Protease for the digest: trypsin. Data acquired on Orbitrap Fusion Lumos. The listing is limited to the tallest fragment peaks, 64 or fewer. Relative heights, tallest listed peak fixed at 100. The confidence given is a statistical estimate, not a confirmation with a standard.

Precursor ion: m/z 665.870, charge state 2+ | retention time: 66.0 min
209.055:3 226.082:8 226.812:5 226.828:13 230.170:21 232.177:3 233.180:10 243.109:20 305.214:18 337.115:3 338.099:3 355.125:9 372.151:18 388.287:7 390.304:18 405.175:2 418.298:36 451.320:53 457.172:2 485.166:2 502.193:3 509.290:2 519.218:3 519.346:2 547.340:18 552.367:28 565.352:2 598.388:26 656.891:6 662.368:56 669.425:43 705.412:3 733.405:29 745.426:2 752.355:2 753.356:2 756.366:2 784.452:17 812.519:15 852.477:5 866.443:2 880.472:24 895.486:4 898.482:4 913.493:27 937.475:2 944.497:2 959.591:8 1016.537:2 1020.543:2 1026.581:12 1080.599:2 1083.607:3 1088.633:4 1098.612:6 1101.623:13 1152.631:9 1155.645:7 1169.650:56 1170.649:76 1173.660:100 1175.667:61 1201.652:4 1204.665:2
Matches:
1. NQEFFLTK[TMTpro] (prob. 0.98)
Modified residues: a TMTpro tag on K8
Molecular formula: C56[13C]7H96N12[15N]2O17
Cleavages seen: 5 of 7
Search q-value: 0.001
Source protein: Pyruvate dehydrogenase E1 component (ace, Q6MQR6)
Peak assignments: 226.08 (b2-NH3), 243.11 (b2), 305.21 (cleaved tag), 355.13 (b3-NH3), 372.15 (b3), 451.32 (y1), 502.19 (b4-NH3), 519.22 (b4), 552.37 (y2), 812.52 (y4), 959.59 (y5), 1088.63 (y6)